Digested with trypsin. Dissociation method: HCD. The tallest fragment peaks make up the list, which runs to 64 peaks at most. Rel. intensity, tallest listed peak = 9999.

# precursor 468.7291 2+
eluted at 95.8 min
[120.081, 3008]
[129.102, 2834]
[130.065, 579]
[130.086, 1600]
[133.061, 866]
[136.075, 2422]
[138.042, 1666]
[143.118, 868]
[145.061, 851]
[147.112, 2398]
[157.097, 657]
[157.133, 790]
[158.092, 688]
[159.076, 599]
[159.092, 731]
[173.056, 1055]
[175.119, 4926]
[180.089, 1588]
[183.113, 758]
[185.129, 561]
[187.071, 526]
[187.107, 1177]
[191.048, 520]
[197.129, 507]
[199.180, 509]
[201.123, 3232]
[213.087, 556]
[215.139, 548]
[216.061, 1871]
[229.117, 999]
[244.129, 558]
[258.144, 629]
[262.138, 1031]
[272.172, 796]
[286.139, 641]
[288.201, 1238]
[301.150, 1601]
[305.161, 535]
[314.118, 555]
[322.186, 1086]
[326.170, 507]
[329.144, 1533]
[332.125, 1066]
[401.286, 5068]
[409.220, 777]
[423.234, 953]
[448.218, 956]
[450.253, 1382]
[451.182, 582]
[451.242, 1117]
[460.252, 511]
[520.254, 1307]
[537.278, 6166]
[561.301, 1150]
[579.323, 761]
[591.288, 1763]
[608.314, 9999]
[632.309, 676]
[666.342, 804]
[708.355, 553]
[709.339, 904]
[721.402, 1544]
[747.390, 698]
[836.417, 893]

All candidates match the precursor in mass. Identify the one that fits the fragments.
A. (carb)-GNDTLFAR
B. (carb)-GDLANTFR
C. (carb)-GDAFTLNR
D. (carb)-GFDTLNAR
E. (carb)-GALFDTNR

(carb)-GDLANTFR, candidate B. How many b and y ions match? 2 for A, 9 for B, 4 for C, 2 for D and 2 for E.

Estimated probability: 99%
Interpreted peaks:
y1 175.119
y2 322.186
y3 423.234
y4 537.278
y5 608.314
y6 721.402
y7 836.417
b2 216.061
b3 329.144
y1-NH3 158.092
y2-NH3 305.161
y4-NH3 520.254
y5-NH3 591.288
a3 301.150
int. LA-CO 157.133
int. LA 185.129
int. DL-CO 201.123
int. DL 229.117
imm F 120.081